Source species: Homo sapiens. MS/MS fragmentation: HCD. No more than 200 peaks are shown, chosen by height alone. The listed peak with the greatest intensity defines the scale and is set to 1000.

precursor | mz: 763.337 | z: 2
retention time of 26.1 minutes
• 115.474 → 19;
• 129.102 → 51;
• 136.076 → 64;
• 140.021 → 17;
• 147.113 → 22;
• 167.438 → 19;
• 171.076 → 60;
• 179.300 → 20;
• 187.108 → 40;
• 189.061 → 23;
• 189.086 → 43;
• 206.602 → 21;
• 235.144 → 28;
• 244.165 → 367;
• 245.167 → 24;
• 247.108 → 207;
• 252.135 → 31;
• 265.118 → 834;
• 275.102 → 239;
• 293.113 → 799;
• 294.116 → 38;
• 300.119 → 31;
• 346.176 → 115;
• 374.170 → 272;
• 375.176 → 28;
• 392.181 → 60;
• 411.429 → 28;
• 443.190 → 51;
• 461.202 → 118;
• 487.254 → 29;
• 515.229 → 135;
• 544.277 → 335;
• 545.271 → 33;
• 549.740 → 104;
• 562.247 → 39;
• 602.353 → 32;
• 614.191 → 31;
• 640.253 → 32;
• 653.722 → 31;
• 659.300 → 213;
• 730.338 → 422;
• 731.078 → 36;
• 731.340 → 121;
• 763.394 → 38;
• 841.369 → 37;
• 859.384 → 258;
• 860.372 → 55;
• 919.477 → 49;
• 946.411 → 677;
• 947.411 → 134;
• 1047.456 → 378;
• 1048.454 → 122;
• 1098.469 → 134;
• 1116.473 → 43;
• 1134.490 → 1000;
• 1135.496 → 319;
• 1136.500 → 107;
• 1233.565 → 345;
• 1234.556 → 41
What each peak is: 147.11 (y1+ +K) | 244.17 (y2+ +P) | 487.25 (y5+ +GGE) | 544.28 (y6+ +G) | 659.30 (y7+ +D) | 730.34 (y8+ +A) | 859.38 (y9+ +E) | 946.41 (y10+ +S) | 1047.46 (y11+ +T) | 1134.49 (y12+ +S) | 1233.57 (y13+ +V) | 293.11 (b2+ +EY) | 392.18 (b3+ +V) | 129.10 (y1-H2O+) | 841.37 (y9-H2O+) | 515.23 (y11-H2O++) | 1116.47 (y12-H2O+) | 275.10 (b2-H2O+) | 374.17 (b3-H2O+) | 461.20 (b4-H2O+) | 562.25 (b5-H2O+) | 265.12 (a2+) | 171.08 (int ST-H2O) | 187.11 (int VS) | 189.09 (int ST) | 136.08 (immonium Y) | 245.17 (y2+ M+1) | 294.12 (b2+ M+1) | 375.18 (b3-H2O+ M+1) | 731.34 (y8+ M+1) | 947.41 (y10+ M+1) | 1048.45 (y11+ M+1) | 1135.50 (y12+ M+1) | 1136.50 (y12+ M+2)
Proposed peptides:
#1 EYVSTSEADGGGEPK [near certain]
Mods: none | Chemical formula: C63H96N16O28 | Calculated mass: 1524.6580 Da | Backbone bonds with an ion: 11 of 14 | Taxon: Homo sapiens